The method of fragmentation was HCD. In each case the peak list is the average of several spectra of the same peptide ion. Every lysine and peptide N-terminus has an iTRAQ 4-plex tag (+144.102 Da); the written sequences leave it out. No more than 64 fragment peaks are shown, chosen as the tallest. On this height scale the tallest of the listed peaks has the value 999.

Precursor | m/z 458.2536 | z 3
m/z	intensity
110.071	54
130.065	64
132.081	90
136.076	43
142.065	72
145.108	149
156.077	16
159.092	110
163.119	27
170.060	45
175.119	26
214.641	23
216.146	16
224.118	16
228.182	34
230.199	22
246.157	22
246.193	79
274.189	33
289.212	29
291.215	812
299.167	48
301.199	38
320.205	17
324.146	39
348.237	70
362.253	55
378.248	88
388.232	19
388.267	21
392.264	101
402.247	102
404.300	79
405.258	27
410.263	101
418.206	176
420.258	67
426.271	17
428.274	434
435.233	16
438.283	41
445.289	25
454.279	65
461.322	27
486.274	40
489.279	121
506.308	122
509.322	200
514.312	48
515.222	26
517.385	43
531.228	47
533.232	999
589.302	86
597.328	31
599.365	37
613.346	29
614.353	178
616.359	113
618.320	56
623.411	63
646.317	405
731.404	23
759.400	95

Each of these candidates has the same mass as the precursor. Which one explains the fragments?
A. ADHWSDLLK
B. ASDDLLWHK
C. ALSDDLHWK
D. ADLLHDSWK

It's B: ASDDLLWHK.

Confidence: very high
Fragment matches: b4 at 533.232, y1 at 291.215, y2 at 428.274, b5 at 646.317, y3 at 614.353, b3 at 418.206, tag ion at 145.108, W immonium at 159.092, y2-H2O at 410.263, b6 at 759.400, a5 at 618.320, H immonium at 110.071, y3-NH3 2+ at 299.167, WH internal at 324.146, y1-NH3 at 274.189, y3-NH3 at 597.328, b4-H2O at 515.222, a6 at 731.404, y2 2+ at 214.641, b1 at 216.146